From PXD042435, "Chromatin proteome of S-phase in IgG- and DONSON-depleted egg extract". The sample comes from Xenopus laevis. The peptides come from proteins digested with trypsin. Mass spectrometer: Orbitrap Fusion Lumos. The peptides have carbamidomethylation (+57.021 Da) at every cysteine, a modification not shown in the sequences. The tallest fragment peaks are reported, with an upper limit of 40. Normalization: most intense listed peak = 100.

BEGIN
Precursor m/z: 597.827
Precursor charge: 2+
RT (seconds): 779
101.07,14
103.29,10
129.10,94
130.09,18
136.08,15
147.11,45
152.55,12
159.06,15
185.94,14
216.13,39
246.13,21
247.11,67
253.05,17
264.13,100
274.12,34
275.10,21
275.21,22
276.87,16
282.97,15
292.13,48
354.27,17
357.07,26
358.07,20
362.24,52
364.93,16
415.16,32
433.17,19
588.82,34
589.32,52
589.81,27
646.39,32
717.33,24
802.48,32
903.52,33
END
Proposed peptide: QYTGVNAVSKK (99%)
Mods: none
Explained intensity: 66%
Protein: Actin-related protein 3-B (actr3-b, A0A1L8EV45)
Residues: 255-265
Taxon: Xenopus laevis
Observed mass: 1193.639 Da
Assigned peaks: a1 (101.07); y1-H2O (129.10); y1-NH3 (130.09); Imm-Y (136.08); y1 (147.11); SK internal (216.13); a2 (264.13); b2-H2O (274.12); b2-NH3 (275.10); y2 (275.21); b2 (292.13); y3 (362.24); b4-NH3 (433.17); prec-H2O++ (588.82); prec-NH3++ (589.32); y6 (646.39); b7-NH3 (717.33); y8 (802.48)